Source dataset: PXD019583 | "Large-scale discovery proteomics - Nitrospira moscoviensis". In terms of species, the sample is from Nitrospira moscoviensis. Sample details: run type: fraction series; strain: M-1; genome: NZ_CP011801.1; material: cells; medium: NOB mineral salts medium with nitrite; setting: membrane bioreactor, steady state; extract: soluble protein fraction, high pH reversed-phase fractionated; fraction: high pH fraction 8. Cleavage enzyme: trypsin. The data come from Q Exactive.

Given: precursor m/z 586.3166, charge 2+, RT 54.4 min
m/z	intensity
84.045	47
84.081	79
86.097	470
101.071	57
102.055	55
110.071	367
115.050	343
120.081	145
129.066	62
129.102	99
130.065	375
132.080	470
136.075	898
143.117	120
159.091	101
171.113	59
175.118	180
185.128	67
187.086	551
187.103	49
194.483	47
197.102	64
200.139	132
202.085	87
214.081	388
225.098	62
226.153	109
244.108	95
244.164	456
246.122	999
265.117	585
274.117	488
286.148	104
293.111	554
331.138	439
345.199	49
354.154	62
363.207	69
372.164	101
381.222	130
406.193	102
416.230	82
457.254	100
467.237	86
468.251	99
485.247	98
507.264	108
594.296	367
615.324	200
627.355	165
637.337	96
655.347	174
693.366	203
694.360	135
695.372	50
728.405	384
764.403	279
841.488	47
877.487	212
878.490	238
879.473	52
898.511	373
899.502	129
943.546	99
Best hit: SWGILFSHPK [99%]
Modified residues: none | Mass error: +0.1 ppm | Explained intensity: 39% | Backbone bonds with an ion: 7 of 9 | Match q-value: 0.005 | From protein: Peroxiredoxin (bcp3, A0A0K2GCR5) | Protein positions: 30-39 | Measured neutral mass: 1170.619 Da | Specificity: one end was not made by the enzyme | Residues whose order the peaks leave open: S1-W2, P9-K10
Labelled peaks:
  84.08 Imm-K-NH3
  86.10 Imm-L/I
  110.07 Imm-H
  120.08 Imm-F
  129.10 y1-H2O
  159.09 Imm-W
  226.15 y2-H2O
  244.16 y2
  246.12 a2
  274.12 b2
  331.14 b3
  354.15 int(FSH-H2O)
  372.16 int(FSH)
  381.22 y3
  468.25 y4
  485.25 int(LFSH)
  615.32 y5
  728.41 y6
  841.49 y7
  898.51 y8